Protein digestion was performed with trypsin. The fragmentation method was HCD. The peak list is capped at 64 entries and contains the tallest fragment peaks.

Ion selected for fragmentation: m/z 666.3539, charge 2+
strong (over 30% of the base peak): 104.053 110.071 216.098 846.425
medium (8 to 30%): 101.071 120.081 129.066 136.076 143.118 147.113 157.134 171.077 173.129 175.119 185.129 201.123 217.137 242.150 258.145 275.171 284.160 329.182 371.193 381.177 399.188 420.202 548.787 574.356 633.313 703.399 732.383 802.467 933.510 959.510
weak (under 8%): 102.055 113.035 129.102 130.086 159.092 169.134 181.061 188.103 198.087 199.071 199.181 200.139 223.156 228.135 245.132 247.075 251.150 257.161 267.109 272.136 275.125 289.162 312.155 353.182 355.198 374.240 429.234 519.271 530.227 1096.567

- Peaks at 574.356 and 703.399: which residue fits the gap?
  The difference is 129.043, which corresponds to glutamate (E), residue mass 129.043.

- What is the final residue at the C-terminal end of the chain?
  Lysine, written K.

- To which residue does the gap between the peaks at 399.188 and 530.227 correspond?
  The gap is 131.039, which matches methionine (M), residue mass 131.040.

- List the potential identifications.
  [-17.0265]-QSSLMVESLVQK (fairly high)

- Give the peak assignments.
  y1 = 147.113, y2 = 275.171, y3 = 374.240, y5 = 574.356, y6 = 703.399, y7 = 802.467, y8 = 933.510, b2 = 199.071, b4 = 399.188, b5 = 530.227, y1-H2O = 129.102, y1-NH3 = 130.086, y2-H2O = 257.161, y2-NH3 = 258.145, b2-H2O = 181.061, b4-H2O = 381.177, a2 = 171.077, a4 = 371.193, internal VESL = 429.234, Q immonium = 101.071, E immonium = 102.055, M immonium = 104.053

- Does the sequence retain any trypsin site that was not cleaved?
  It has none.